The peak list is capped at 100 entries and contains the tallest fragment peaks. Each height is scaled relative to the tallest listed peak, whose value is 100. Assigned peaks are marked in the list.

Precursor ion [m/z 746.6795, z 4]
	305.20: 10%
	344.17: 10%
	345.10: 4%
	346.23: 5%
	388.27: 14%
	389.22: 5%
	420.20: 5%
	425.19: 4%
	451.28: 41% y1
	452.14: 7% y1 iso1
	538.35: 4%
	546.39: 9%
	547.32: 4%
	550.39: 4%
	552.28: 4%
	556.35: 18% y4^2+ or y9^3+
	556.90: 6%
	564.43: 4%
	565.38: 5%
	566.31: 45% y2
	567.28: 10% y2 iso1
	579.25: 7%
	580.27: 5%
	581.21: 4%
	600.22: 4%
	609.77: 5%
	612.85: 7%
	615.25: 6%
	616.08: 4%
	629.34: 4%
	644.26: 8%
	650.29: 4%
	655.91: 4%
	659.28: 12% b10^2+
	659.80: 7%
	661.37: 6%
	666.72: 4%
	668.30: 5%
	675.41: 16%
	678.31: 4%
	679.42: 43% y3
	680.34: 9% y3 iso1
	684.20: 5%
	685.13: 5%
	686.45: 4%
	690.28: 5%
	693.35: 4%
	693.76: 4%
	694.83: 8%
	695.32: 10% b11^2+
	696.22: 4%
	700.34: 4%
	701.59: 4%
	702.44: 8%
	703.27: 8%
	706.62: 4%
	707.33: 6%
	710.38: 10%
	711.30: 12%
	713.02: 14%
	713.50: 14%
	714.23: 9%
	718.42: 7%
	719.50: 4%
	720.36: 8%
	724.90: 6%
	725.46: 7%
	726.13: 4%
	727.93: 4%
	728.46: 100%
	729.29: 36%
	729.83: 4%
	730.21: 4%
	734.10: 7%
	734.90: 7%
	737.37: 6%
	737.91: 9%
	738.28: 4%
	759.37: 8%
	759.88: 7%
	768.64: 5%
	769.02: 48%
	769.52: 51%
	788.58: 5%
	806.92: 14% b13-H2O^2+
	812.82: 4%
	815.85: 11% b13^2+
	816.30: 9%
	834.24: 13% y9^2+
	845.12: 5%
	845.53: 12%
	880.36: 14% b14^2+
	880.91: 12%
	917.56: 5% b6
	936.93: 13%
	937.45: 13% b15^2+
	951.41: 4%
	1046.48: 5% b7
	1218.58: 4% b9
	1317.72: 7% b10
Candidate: [+304.2071]-AALEEVEGDVAELELK[+304.2071]LDK[+304.2071] (firm, 99%)
Mods: a TMTpro tag on the N-terminus, a TMTpro tag on K16 and a TMTpro tag on K19; Chemical formula: C114[13C]21H226N24[15N]6O43; Precursor mass error: -1.9 ppm; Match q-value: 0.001; Protein match: Arf-GAP with coiled-coil, ANK repeat and PH domain-containing protein 2 (ACAP2, Q15057); Organism: Homo sapiens

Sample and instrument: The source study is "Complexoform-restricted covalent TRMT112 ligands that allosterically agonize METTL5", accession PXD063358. The material is from Homo sapiens. Recorded for this sample: strain: Ramos; material: cells; extract: streptavidin enrichment of probe-labelled proteins (protein-directed ABPP); method: TMT multiplex, MS3, Orbitrap; multiplexed conditions: DMSO or competitors FWG-1A, FWG-1B, FWG-2A, FWG-2B (50 µM, 3 h) followed by alkyne probes FWG-3A, FWG-3B, FWG-4A, FWG-4B (10 µM, 1 h); fraction: 06. Proteolysis was carried out with trypsin. MS/MS fragmentation: CID. Fragment tolerance: 0.5 m/z.